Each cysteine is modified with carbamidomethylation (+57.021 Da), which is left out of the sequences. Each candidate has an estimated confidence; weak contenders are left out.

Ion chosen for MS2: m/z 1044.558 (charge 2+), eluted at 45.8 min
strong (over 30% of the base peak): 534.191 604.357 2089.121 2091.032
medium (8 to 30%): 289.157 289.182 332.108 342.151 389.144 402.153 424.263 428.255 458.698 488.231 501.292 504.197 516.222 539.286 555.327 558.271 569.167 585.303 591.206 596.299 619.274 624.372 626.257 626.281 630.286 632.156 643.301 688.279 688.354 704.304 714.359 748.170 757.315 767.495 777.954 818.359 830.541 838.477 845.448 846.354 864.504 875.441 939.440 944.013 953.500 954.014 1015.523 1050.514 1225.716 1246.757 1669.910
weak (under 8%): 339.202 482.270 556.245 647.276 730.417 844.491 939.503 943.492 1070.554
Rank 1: MASEDIGAADPLSLLLTTAAK - very likely
Formula: C90H154N22O32S; Share of listed intensity explained: 24%; Bond coverage: 9 of 20; Protein's organism: Caulobacter vibrioides; Neutral mass: 2087.101 Da; Residues the ladder does not order: M1-A2, S3-E4, D10-S13, L16-T18, A19-K21
Peak identities:
- y3+, 289.182
- SED internal, 332.108
- b5+, 534.191
- y6+, 604.357
- b6+, 647.276
- b7+, 704.304
- b8-H2O+, 757.315
- y16++, 777.954
- a9+, 818.359
- y8+, 830.541
- b9+, 846.354
- y19++, 943.492
- y12-NH3+, 1225.716
- y17+, 1669.910

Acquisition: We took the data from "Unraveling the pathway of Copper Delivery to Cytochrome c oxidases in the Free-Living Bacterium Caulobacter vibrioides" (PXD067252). The sample was obtained from Caulobacter vibrioides NA1000. Experimental condition: strain: NA1000; material: whole cells. Proteolysis was carried out with trypsin. The data come from timsTOF Pro.